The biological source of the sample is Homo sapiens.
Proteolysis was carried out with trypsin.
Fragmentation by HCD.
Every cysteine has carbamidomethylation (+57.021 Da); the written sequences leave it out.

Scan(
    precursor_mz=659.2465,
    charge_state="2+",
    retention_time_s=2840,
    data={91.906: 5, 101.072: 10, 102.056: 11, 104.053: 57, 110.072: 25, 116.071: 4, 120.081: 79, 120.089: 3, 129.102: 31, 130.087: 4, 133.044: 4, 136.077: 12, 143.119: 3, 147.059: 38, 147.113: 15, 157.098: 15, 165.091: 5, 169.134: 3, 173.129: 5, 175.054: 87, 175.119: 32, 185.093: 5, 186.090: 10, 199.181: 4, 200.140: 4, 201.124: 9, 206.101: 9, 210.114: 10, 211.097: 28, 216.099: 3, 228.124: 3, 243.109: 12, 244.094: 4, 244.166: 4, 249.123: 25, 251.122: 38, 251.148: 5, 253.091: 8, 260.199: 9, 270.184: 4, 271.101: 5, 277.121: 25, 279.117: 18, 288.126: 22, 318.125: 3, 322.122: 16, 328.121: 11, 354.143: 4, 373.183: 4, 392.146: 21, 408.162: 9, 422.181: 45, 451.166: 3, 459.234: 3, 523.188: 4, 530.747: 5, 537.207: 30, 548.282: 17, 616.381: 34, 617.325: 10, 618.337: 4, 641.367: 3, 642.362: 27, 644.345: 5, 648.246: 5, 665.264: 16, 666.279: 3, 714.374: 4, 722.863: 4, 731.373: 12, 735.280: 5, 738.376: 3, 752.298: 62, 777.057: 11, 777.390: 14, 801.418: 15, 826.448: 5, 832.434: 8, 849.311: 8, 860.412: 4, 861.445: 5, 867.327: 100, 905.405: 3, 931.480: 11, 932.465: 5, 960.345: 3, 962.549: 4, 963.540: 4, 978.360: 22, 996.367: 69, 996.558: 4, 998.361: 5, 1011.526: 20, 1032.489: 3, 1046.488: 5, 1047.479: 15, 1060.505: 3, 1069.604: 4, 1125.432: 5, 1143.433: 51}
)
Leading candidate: (+43.01)-MFEDSQDSCR
Confidence: 0.99
Lower-ranked matches: none
PTMs: carbamylation on the N-terminus; Molecular formula: C50H76N16O22S2; Mass error: +1.7 ppm; Explained intensity: 52%; Bonds covered: 8 of 9; Protein: Nuclear autoantigen Sp-100 (SP100, P23497); Position in protein: 88-97; Protein's organism: Homo sapiens; Neutral mass: 1316.478 Da; Residues whose order the peaks leave open: S8-C9
Interpreted peaks:
101.072	Imm-Q
102.056	Imm-E
104.053	Imm-M
120.081	Imm-F
133.044	Imm-C(cam)
147.059	a1
175.054	b1
175.119	y1
216.099	int SQ
244.094	int QD
318.125	y2-NH3
322.122	b2
392.146	int FED
422.181	y3
451.166	b3
537.207	y4
648.246	y5-NH3
665.264	y5
752.298	y6
849.311	y7-H2O
867.327	y7
978.360	y8-H2O
996.367	y8
1125.432	y9-H2O
1143.433	y9